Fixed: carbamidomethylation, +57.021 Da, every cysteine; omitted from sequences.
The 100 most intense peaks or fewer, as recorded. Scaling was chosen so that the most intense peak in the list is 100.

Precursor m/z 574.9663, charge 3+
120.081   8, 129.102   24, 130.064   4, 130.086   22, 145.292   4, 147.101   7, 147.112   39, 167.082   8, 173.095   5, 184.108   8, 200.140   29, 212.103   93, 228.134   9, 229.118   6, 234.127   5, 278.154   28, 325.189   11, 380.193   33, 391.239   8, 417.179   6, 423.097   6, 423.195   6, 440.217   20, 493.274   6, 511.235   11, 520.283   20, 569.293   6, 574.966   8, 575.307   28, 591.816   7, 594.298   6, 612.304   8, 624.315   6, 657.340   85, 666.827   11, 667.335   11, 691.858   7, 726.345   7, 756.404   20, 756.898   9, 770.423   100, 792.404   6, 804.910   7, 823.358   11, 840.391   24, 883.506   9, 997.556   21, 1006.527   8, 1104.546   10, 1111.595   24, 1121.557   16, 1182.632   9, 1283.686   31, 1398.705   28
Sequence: PNLDTANNLLHEIMK (firm, 99%)
Elemental formula: C74H123N21O24S; Monoisotopic mass: 1721.8771 Da; Matched intensity: 84%; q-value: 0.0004; Protein match: Uncharacterized protein LOC113497512 (LOC113497512, A0A7E5VX29); Position in protein: 283-297
Peak identities:
y1	147.112
y2	278.154
y3	391.239
y4	520.283
y5	657.340
y6	770.423
y7	883.506
y8	997.556
y9	1111.595
y10	1182.632
y10^2	591.816
y11	1283.686
y12	1398.705
y13^2	756.404
b2	212.103
b3	325.189
b4	440.217
b6	612.304
b7	726.345
b8	840.391
b12^2	666.827
y1-H2O	129.102
y1-NH3	130.086
y14-NH3^2	804.910
b4-NH3	423.195
b6-H2O	594.298
b8-NH3	823.358
a2	184.108
prec-NH3^3	569.293
prec^3	574.966
int. NL-CO	200.140
int. NL	228.134
int. LD	229.118
int. LHE	380.193
int. LLHE	493.274
int. HEIM	511.235

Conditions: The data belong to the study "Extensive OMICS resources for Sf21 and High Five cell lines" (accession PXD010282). Organisms in this study: Spodoptera frugiperda and Trichoplusia ni. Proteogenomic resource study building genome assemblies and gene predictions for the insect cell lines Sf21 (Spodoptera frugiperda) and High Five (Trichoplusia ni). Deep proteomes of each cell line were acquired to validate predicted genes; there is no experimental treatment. Sample details: strain: High Five; material: cells; extract: tryptic peptides, high pH reversed-phase prefractionated; method: MaxQuant Andromeda peak list, HCD FTMS. The protein sample was treated with trypsin for digestion. Fragments with a clear isotope pattern were recalculated as singly charged ions.